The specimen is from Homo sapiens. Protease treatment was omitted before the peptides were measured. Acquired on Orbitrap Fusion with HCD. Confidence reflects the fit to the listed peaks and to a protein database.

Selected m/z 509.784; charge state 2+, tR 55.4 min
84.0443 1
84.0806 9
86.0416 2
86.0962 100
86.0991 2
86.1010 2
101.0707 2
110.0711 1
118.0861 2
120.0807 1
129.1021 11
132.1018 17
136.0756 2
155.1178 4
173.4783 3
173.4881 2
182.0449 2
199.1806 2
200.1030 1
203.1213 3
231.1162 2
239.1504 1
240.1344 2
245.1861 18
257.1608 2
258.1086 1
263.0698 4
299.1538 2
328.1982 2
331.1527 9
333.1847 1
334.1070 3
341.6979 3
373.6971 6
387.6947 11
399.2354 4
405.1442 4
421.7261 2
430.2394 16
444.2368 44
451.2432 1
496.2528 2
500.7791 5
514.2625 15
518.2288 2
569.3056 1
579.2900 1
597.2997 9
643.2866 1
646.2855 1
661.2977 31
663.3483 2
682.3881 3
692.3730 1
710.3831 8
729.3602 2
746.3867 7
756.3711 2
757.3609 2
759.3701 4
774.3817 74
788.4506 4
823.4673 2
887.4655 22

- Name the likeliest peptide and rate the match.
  {"KQAADM(ox)ILL": "very strong, 99%"}

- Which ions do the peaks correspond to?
  Q-NH3 immonium 84.0443, K-NH3 immonium 84.0806, L/I immonium 86.0962, Q immonium 101.0707, y1 132.1018, internal QA 200.1030, b2-H2O 239.1504, b2-NH3 240.1344, y2 245.1861, b2 257.1608, internal AAD 258.1086, internal DM(ox) 263.0698, b3 328.1982, b6^2 331.1527, internal ADM(ox) 334.1070, b7^2 387.6947, b4 399.2354, internal AADM(ox) 405.1442, b8^2 444.2368, b5-H2O 496.2528, p-H2O^2 500.7791, b5 514.2625, b6-CH4SO 597.2997, b6-H2O 643.2866, b6 661.2977, b7-CH4SO 710.3831, a7 746.3867, b7-H2O 756.3711, b7-NH3 757.3609, b7 774.3817, b8-CH4SO 823.4673, b8 887.4655